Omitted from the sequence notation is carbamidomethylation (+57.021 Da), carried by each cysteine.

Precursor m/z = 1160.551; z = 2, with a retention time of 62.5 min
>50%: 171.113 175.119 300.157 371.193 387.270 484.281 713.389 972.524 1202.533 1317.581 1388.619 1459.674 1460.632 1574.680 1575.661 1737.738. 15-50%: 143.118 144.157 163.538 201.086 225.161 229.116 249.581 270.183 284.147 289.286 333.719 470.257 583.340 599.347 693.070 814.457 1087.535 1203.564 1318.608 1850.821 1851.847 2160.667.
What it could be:
1. VAVEALYDAADDDSATGGPDLVR (confidence 99%)
Elemental formula: C98H154N26O39; Calculated mass: 2319.0866 Da; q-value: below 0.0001; From protein: Proteasome subunit beta (prcB, P9WHT9); Residues: 223-245
Fragment matches: 143.118 = a(2) | 171.113 = b(2) | 175.119 = y(1) | 201.086 = EA internal | 229.116 = VE internal | 270.183 = b(3) | 371.193 = AVEA internal | 387.270 = y(3) | 470.257 = b(5) | 484.281 = y(4)-H2O | 583.340 = b(6) | 599.347 = y(5) | 713.389 = y(7) | 972.524 = y(10) | 1087.535 = y(11) | 1202.533 = y(12) | 1317.581 = y(13) | 1388.619 = y(14) | 1459.674 = y(15) | 1574.680 = y(16) | 1737.738 = y(17) | 1850.821 = y(18)

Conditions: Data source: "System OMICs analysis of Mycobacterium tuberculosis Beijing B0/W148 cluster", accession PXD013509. Sample species: Mycobacterium tuberculosis. Experimental condition: material: cells; medium: Middlebrook 7H9 with OADC; extract: whole-cell lysate, in-gel trypsin digest. Digestion of the proteins employed trypsin. Instrument of acquisition: Q Exactive.